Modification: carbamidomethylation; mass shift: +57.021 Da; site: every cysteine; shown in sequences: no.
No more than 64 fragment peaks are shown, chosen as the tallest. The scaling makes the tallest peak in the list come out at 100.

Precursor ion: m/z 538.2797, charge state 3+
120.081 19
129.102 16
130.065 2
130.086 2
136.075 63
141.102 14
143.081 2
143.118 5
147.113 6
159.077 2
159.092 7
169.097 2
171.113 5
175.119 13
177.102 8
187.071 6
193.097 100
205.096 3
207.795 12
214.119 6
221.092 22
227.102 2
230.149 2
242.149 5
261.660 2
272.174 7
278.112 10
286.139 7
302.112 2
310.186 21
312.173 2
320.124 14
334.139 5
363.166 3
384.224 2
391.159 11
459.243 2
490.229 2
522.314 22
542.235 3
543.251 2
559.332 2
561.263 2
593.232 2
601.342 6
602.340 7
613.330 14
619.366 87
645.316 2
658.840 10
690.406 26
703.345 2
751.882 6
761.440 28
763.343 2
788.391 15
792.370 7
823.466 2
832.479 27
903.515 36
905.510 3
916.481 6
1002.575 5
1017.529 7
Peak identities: 175.12 y1 +R | 312.17 y2 +H | 522.31 y4 +PL | 261.66 y4^2 | 619.37 y5 +P | 310.19 y5^2 | 690.41 y6 +A | 761.44 y7 +A | 832.48 y8 +A | 903.52 y9 +A | 1002.58 y10 +V | 221.09 b2 +GY | 278.11 b3 +G | 602.34 y5-NH3 | 593.23 b6-H2O | 763.34 b8-H2O | 193.10 a2 | 141.10 int. AP-CO | 143.08 int. AA | 143.12 int. AV-CO | 159.08 int. DA-CO | 169.10 int. AP | 171.11 int. AV | 177.10 int. GF-CO | 187.07 int. DA | 205.10 int. GF | 214.12 int. AAA | 242.15 int. AVA | 286.14 int. DAV | 320.12 int. GFD | 334.14 int. FDA | 391.16 int. GFDA | 120.08 Imm-F | 136.08 Imm-Y
ID: GYGFDAVAAAAPPLHR
Match probability: 0.99
Close rivals: none
Modifications: none; Calculated mass: 1611.8158 Da; Matched intensity: 79%; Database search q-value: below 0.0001; Protein match: Uncharacterized protein (RAM_07185, A0A9R0U6T3); Residues: 88-103; Organism: Amycolatopsis mediterranei; Observed mass: 1611.817 Da

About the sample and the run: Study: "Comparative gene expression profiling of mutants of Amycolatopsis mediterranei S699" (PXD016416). The biological material was derived from Amycolatopsis mediterranei S699. The sample: material: cells. Protein cleavage by trypsin. The measurements were made on Q Exactive.